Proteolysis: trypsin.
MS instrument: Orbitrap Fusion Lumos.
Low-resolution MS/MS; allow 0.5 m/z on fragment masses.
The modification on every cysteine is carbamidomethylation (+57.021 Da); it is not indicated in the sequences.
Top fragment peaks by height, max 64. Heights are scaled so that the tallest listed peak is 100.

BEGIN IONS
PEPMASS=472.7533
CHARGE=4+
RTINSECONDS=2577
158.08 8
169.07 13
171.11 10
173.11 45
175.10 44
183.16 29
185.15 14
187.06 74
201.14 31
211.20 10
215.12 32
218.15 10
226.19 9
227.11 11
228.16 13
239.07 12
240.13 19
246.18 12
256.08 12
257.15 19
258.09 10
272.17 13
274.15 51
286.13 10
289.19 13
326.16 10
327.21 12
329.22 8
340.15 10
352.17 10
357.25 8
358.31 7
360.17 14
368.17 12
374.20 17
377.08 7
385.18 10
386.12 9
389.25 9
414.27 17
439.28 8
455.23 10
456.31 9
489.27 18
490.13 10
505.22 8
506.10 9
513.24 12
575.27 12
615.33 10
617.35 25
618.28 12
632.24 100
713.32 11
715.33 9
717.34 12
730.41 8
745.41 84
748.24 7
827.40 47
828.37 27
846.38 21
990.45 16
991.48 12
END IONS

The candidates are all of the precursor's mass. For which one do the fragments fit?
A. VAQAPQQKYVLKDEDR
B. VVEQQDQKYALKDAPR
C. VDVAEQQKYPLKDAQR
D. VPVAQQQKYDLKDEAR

Option: C; peptide: VDVAEQQKYPLKDAQR. Matched ions (b and y): 4 for A, 7 for B, 11 for C and 6 for D.

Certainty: secure
Annotated peaks:
| m/z | ion |
|---|---|
| 158.08 | y1-NH3+ |
| 175.10 | y1+ |
| 187.06 | a2+ |
| 215.12 | b2+ |
| 286.13 | a3+ or y2-NH3+ |
| 374.20 | y3+ |
| 385.18 | b4+ |
| 414.27 | y7++ |
| 489.27 | y4+ |
| 617.35 | y5+ |
| 618.28 | y5+ 13C |
| 730.41 | y6+ |
| 827.40 | y7+ |
| 828.37 | y7+ 13C |
| 990.45 | y8+ |
| 991.48 | y8+ 13C |